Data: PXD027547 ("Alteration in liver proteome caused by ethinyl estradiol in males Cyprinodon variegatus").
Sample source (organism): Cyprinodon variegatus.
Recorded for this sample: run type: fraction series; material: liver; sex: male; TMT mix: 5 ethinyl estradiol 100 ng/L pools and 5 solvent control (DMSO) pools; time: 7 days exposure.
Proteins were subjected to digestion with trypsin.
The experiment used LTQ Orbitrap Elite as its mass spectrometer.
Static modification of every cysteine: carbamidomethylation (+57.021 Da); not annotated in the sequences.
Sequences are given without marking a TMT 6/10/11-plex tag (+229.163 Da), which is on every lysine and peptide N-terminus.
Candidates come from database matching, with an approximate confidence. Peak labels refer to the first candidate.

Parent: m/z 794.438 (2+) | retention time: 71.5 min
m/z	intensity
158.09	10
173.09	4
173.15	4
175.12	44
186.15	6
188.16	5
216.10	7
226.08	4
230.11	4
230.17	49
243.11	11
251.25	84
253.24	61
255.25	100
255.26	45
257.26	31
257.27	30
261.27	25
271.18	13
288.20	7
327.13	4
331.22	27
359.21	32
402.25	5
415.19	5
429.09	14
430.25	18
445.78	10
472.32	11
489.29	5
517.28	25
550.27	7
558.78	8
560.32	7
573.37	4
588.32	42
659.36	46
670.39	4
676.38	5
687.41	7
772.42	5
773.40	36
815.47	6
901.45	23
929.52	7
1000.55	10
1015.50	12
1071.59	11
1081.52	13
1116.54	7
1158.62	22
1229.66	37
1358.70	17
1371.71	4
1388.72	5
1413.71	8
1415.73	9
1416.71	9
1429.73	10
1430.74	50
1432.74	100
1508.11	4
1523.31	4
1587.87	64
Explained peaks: 175.12 (y1 +R), 288.20 (y2 +I), 472.32 (y4 +AL), 573.37 (y5 +T), 687.41 (y6 +N), 815.47 (y7 +Q), 929.52 (y8 +N), 1000.55 (y9 +A), 1071.59 (y10 +A), 1158.62 (y11 +S), 1229.66 (y12 +A), 359.21 (b1 +E), 430.25 (b2 +A), 517.28 (b3 +S), 588.32 (b4 +A), 659.36 (b5 +A), 773.40 (b6 +N), 901.45 (b7 +Q), 1015.50 (b8 +N), 1116.54 (b9 +T), 158.09 (y1-17), 271.18 (y2-17), 670.39 (y6-17), 331.22 (a1), 402.25 (a2), 489.29 (a3), 560.32 (a4), 1587.87 (precursor), 230.11 (int. ASA), 415.19 (int. QNTA), 230.17 (tag ion)
Shortlist:
1. EASAANQNTALIR (0.99)
Mods: only the fixed ones; Molecular formula: C63[13C]4H115N20[15N]O23; Calculated mass: 1586.8579 Da; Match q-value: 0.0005; Neutral mass: 1586.861 Da; Order taken from the database: A10-L11